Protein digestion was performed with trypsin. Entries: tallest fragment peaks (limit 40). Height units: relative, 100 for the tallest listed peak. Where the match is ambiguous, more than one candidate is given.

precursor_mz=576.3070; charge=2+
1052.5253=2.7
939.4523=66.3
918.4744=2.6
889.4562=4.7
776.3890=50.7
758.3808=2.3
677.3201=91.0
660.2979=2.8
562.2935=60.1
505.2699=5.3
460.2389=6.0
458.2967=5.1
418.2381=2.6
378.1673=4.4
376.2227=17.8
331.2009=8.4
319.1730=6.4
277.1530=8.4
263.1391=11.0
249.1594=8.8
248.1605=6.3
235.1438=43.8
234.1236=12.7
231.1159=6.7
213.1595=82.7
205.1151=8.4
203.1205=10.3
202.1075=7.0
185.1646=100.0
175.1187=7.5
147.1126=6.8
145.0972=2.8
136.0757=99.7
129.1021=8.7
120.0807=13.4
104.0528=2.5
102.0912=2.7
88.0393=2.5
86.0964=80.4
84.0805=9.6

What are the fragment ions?
86.0964: immonium L/I
88.0393: immonium D
136.0757: immonium Y
175.1187: y1
185.1646: a2
213.1595: b2
235.1438: int(YV-CO)
249.1594: int(LY-CO)
263.1391: int(YV)
277.1530: int(LY)
319.1730: y3
376.2227: b3
378.1673: int(YVD)
418.2381: y4
505.2699: y5
562.2935: y6
660.2979: y7-NH3
677.3201: y7
758.3808: y8-H2O
776.3890: y8
939.4523: y9

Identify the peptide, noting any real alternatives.
VLYVDGSVSGR
Confidence: 0.99
Alternative assignments: none

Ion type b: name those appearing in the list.
b2 and b3.